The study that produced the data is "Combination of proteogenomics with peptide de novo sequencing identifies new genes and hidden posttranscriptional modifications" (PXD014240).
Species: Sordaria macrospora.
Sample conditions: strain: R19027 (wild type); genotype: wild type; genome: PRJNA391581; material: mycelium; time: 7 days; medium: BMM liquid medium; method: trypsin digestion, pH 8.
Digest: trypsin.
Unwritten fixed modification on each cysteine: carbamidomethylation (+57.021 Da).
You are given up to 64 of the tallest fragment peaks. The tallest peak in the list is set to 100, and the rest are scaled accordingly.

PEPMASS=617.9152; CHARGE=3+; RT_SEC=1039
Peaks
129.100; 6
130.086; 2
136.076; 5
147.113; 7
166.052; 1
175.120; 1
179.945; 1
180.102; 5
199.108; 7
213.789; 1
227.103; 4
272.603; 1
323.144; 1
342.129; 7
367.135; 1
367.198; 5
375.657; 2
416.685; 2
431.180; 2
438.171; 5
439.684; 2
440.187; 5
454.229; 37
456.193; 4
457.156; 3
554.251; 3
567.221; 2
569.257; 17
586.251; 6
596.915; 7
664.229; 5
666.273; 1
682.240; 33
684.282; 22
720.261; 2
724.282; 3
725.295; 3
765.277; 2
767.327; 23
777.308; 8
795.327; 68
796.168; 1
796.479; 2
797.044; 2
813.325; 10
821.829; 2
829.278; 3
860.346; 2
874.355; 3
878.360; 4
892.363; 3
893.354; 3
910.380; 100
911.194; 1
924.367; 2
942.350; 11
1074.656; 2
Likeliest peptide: AGGHDEDLM[+15.9949]PEDN[+0.9840]SGYK
Confidence: confident
Molecular formula: C75H110N20O33S
Calculated monoisotopic mass: 1850.7265 Da
Intensity explained: 83%
Cleavages seen: 12 of 16
Protein: Rho GDP-dissociation inhibitor (SMACR_04679, A0A8S8ZS16)
Protein positions: 2-18
Taxon: Sordaria macrospora
Matched peaks: y1-NH3 at 130.086; immonium Y at 136.076; y1 at 147.113; int. PE-CO at 199.108; int. PE at 227.103; b4 at 323.144; int. PED at 342.129; int. GGHD at 367.135; y3 at 367.198; b5 at 438.171; y4 at 454.229; int. PEDN[+0.9840] at 457.156; b6 at 567.221; y5 at 569.257; b7-H2O at 664.229; y6-H2O at 666.273; b7 at 682.240; y6 at 684.282; a8 at 767.327; b8-H2O at 777.308; b8 at 795.327; y7 at 813.325; b9-CH4SO at 878.360; y8-H2O at 892.363; y8-NH3 at 893.354; y8 at 910.380; b9 at 942.350